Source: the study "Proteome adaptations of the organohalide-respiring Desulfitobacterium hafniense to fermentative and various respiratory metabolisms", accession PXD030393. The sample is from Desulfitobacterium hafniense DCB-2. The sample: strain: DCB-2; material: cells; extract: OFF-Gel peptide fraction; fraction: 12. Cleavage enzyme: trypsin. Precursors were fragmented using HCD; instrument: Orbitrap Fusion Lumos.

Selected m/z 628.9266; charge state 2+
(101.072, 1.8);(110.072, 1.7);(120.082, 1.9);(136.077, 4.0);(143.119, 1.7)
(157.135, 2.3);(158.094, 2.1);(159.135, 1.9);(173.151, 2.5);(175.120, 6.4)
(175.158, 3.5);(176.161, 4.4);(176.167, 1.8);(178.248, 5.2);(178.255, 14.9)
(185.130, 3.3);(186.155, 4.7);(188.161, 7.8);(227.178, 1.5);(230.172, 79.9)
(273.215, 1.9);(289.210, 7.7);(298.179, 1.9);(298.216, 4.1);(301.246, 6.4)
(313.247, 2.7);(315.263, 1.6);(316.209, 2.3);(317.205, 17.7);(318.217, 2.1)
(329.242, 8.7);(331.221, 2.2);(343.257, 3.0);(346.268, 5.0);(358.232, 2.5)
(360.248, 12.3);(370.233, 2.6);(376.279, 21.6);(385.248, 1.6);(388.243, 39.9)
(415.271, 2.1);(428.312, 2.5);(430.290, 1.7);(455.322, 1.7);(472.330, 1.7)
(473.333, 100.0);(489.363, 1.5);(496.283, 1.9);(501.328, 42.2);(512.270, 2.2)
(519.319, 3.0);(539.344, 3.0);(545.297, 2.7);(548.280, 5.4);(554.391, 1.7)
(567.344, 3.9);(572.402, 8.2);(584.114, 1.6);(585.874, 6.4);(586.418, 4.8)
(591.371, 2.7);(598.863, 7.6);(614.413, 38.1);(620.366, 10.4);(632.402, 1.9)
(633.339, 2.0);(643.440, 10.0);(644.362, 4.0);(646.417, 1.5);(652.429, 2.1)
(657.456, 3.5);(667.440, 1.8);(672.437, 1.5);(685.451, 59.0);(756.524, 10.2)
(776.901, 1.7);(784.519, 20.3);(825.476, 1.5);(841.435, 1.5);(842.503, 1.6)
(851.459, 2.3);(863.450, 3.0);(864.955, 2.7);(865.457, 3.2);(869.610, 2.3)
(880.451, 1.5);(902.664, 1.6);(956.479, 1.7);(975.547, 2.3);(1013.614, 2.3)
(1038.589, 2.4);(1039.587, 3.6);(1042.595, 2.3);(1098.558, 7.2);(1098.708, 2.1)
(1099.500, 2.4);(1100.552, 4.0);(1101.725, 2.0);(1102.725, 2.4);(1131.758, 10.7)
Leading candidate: (tmt)-SAILAVPK(tmt)
Reliability: 99%
Monoisotopic mass: 1255.8270 Da
Precursor error: +9.3 ppm
Share of listed intensity explained: 67%
Cleavages seen: 7 of 7
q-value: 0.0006
From protein: Ectoine/hydroxyectoine ABC transporter, permease protein EhuC (Dhaf_0747, B8FW25)
Position in protein: 104-111
Explained peaks: y1 376.28; y2 473.33; y3 572.40; y4 643.44; y5 756.52; y6 869.61; b1 317.21; b2 388.24; b3 501.33; b4 614.41; b5 685.45; b6 784.52; y2-H2O 455.32; y3-H2O 554.39; b2-H2O 370.23; b5-H2O 667.44; a1 289.21; a2 360.25; a4 586.42; a5 657.46; int AI-CO 157.14; int AI 185.13; int IL 227.18; int AIL 298.22; intact tag 230.17